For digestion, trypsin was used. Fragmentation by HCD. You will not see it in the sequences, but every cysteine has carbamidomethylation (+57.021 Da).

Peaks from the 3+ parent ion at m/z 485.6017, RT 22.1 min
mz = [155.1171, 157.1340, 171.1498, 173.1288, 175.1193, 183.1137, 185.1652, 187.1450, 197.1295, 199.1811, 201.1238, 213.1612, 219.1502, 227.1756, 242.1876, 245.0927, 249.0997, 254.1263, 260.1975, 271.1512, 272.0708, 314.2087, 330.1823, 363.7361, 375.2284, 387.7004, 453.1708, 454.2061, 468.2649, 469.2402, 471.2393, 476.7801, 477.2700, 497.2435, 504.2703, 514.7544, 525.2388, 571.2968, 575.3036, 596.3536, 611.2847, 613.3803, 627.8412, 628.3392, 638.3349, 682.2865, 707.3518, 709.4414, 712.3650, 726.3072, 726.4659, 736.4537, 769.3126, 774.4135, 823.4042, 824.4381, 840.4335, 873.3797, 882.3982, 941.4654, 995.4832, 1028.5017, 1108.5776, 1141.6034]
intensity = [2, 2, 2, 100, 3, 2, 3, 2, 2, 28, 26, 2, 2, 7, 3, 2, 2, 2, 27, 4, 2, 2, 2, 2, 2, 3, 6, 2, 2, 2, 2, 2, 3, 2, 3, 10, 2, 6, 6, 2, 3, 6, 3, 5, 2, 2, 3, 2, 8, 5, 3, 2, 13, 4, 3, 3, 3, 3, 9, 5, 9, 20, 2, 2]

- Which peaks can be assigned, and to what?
  173.1288 a2, 183.1137 b2-H2O, 185.1652 VL-CO internal, 199.1811 LI-CO internal, 201.1238 b2, 213.1612 VL internal, 227.1756 LI internal, 242.1876 y2-H2O, 260.1975 y2, 314.2087 b3, 375.2284 y3, 453.1708 HAED internal, 454.2061 STQH internal, 471.2393 y8++, 504.2703 y4, 514.7544 y9++, 571.2968 y10++, 575.3036 y5, 627.8412 y11++, 628.3392 y11++ M+1, 712.3650 y6, 823.4042 y7-NH3, 840.4335 y7, 941.4654 y8, 1028.5017 y9, 1141.6034 y10

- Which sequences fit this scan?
  TVLISTQHAEDIK (99%)